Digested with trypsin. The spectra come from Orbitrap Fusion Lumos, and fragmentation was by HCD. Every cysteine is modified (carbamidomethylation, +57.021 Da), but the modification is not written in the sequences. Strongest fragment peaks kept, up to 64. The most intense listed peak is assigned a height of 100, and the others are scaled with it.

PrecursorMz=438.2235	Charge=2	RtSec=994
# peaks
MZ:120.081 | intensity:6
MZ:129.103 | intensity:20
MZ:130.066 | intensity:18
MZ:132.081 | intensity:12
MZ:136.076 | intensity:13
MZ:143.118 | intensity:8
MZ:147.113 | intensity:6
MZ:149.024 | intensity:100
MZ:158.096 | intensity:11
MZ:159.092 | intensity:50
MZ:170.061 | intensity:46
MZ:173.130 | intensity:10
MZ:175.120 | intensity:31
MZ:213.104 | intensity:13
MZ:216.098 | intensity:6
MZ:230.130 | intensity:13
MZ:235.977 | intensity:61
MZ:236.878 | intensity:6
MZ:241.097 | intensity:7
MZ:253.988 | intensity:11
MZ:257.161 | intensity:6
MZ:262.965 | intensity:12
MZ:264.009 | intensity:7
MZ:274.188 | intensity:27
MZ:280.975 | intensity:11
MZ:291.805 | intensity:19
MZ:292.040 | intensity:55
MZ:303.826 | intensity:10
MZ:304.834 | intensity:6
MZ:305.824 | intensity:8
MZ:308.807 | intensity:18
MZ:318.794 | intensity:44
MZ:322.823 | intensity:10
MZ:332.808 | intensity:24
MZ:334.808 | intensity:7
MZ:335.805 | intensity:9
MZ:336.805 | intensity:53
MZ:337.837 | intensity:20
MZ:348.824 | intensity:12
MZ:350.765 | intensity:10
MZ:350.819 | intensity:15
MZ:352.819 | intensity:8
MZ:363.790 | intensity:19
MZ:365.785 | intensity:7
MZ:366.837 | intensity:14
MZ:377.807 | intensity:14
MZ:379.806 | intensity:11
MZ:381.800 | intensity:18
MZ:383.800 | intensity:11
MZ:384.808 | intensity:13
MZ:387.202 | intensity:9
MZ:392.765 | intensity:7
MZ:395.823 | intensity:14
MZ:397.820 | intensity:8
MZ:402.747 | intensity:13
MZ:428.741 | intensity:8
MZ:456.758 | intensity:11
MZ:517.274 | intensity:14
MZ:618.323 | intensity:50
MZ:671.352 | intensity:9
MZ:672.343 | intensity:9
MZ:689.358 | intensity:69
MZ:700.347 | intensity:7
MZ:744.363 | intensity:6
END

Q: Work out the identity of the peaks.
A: {"immonium W": 159.092, "y1": 175.120, "a2": 230.130, "y2-NH3": 257.161, "y2": 274.188, "y4": 517.274, "y5": 618.323, "y6-H2O": 671.352, "y6": 689.358}

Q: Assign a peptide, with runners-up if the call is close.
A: WATNEVR - 99%